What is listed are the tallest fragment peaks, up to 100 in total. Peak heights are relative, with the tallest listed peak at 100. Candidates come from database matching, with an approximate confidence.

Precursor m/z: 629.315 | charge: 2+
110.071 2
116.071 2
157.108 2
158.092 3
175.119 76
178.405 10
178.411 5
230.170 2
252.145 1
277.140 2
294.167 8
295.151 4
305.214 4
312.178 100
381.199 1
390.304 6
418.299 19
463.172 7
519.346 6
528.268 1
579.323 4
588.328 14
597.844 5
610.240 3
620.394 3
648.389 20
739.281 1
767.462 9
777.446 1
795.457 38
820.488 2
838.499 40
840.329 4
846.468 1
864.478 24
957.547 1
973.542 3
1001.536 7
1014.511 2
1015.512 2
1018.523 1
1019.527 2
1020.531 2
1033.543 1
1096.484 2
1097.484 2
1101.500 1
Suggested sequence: [TMTpro]-LTEGMSC[Carbamidomethyl]R - 0.90
Mods: a TMTpro tag on the N-terminus and carbamidomethylation on C7
Bond coverage: 4 of 7
Source protein: ATPase family AAA domain-containing protein 3C (ATAD3C, Q5T2N8)
Residues: 346-353
Precursor neutral mass: 1256.615 Da
Annotated peaks: {"175.119": "y1", "648.389": "b3", "418.299": "b1", "519.346": "b2", "390.304": "a1", "840.329": "y7", "305.214": "tag ion", "610.240": "y5", "158.092": "y1-NH3", "620.394": "a3", "157.108": "y1-H2O", "739.281": "y6"}

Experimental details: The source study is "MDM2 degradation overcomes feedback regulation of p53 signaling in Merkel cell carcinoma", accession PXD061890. Source organism: Homo sapiens. The digestion used trypsin. Note that the data were acquired on Orbitrap Fusion Lumos with HCD fragmentation.